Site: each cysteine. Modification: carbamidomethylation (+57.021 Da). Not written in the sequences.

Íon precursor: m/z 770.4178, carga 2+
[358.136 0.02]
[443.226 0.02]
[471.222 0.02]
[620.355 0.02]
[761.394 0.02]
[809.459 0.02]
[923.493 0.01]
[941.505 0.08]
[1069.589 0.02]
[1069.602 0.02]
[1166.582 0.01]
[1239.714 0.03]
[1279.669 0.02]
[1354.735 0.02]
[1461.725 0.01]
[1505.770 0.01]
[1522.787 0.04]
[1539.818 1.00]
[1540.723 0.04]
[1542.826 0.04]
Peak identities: 941.51: y8 | 1069.60: y9 | 1239.71: y11 | 620.36: y11++ | 1354.74: y12 | 358.14: b4 | 471.22: b5 | 809.46: b8 | 1166.58: b11 | 1279.67: b12 | 923.49: y8-H2O | 443.23: a5 | 1539.82: p
Proposed sequence: NADGIKPIQDNINK
Est. probability: 0.99
Other possibilities: none in contention
Modified residues: none; Monoisotopic mass: 1538.8053 Da; Explained intensity: 88%; Backbone bonds with an ion: 8 of 13; Precursor neutral mass: 1538.821 Da; Stretches of unproven order: N1-A2, P7-I8, Q9-N11, N13-K14

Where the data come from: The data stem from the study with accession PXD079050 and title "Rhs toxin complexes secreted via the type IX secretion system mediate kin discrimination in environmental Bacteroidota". Taxon: Chryseobacterium nematophagum. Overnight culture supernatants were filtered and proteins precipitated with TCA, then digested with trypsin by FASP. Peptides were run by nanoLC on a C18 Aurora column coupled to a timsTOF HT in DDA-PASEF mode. Experimental condition: material: culture supernatant (secreted proteins); genotype: wild type; time: overnight culture; extract: TCA precipitation. Proteolysis: trypsin. MS/MS acquired on timsTOF HT.